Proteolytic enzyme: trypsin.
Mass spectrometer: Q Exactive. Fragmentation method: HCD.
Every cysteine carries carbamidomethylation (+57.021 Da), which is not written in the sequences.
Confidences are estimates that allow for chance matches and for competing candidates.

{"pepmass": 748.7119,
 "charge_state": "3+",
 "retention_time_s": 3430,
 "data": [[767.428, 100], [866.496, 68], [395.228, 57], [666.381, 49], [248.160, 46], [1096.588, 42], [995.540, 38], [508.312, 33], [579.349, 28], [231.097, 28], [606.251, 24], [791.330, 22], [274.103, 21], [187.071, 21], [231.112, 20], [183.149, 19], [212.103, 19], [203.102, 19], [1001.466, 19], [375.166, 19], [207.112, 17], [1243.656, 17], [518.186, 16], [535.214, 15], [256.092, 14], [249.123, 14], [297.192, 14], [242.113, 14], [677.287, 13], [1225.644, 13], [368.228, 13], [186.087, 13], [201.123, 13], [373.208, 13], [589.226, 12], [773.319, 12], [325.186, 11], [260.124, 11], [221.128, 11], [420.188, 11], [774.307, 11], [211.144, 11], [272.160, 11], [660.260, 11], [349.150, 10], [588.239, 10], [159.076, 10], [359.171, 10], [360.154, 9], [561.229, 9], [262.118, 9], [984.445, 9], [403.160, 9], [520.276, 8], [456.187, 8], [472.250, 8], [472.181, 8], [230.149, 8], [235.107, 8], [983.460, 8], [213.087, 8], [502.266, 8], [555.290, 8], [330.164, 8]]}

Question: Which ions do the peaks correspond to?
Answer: 248.16 y2 +TK, 395.23 y3 +F, 508.31 y4 +L, 579.35 y5 +A, 666.38 y6 +S, 767.43 y7 +T, 866.50 y8 +V, 995.54 y9 +E, 1096.59 y10 +T, 1243.66 y11 +F, 187.07 b2 +AD, 274.10 b3 +S, 535.21 b5 +FN, 606.25 b6 +A, 677.29 b7 +A, 791.33 b9 +GG, 1001.47 b11 +PL, 230.15 y2-H2O, 1225.64 y11-H2O, 256.09 b3-H2O, 403.16 b4-H2O, 518.19 b5-NH3, 588.24 b6-H2O, 589.23 b6-NH3, 660.26 b7-NH3, 773.32 b9-H2O, 774.31 b9-NH3, 983.46 b11-H2O, 984.45 b11-NH3, 159.08 a2, 183.15 internal-PL-CO, 186.09 internal-NA, 201.12 internal-VT, 203.10 internal-TE-CO, 207.11 internal-SF-CO, 211.14 internal-PL, 212.10 internal-GGP, 213.09 internal-TE-H2O, 221.13 internal-FT-CO, 231.10 internal-TE, 231.11 internal-FT-H2O, 235.11 internal-SF, 242.11 internal-TSA-H2O, 249.12 internal-FT, 260.12 internal-TSA, 262.12 internal-FN, 272.16 internal-SAL, 325.19 internal-GGPL, 330.16 internal-TEV, 349.15 internal-SFN, 373.21 internal-TSAL, 420.19 internal-SFNA

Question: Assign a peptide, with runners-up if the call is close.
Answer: ADSFNAAGGPLFTEVTSALFTK
How sure: 0.99

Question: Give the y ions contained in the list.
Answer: y2, y3, y4, y5, y6, y7, y8, y9, y10 and y11.

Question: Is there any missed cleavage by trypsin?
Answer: No missed cleavages.